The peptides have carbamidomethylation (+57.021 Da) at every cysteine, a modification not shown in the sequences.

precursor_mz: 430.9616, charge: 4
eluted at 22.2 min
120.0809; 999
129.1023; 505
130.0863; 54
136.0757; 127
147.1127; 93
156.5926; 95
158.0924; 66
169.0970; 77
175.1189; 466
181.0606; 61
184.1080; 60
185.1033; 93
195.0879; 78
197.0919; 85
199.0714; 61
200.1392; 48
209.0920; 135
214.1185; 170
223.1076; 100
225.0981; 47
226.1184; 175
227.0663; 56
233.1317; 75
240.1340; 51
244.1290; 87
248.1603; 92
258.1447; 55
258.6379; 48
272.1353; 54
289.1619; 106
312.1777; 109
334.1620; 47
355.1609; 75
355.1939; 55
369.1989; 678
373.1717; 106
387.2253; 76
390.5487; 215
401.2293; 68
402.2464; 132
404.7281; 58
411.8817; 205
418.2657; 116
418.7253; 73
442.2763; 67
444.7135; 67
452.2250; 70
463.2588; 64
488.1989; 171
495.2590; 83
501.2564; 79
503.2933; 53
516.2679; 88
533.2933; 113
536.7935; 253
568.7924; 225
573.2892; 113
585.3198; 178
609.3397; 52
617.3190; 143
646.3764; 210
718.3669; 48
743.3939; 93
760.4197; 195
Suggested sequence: DKEDPFRLM[Oxidation]GFGHR
Probability: 0.99
Not ruled out: none
Modifications: oxidation on M9 | Error: +1.3 ppm | Intensity explained: 58% | Bond coverage: 12 of 13
Matched peaks: immonium F (120.0809), y2 2+ (156.5926), y1-NH3 (158.0924), y1 (175.1189), y3 2+ (185.1033), internal GH (195.0879), b2-H2O (226.1184), internal KE-H2O (240.1340), b2 (244.1290), internal KE (258.1447), y4 2+ (258.6379), y2 (312.1777), b3-H2O (355.1609), y3 (369.1989), b3 (373.1717), internal PFR (401.2293), y10 3+ (411.8817), b7 2+ (444.7135), y8-CH4SO 2+ (463.2588), b4 (488.1989), y8 2+ (495.2590), b8 2+ (501.2564), y4 (516.2679), y9-CH4SO 2+ (536.7935), y9 2+ (568.7924), y5 (573.2892), y10-CH4SO 2+ (585.3198), y10 2+ (617.3190), internal PFRLM[Oxidation]G (718.3669)

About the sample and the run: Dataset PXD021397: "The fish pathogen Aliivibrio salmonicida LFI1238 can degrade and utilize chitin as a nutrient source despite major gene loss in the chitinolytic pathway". The biological material was derived from Aliivibrio salmonicida LFI1238. Experimental condition: strain: LFI1238; medium: minimal medium with 1% beta-chitin as sole carbon source; time: mid-exponential phase. Digestion of the proteins employed trypsin. Acquisition details: instrument Q Exactive, fragmentation HCD.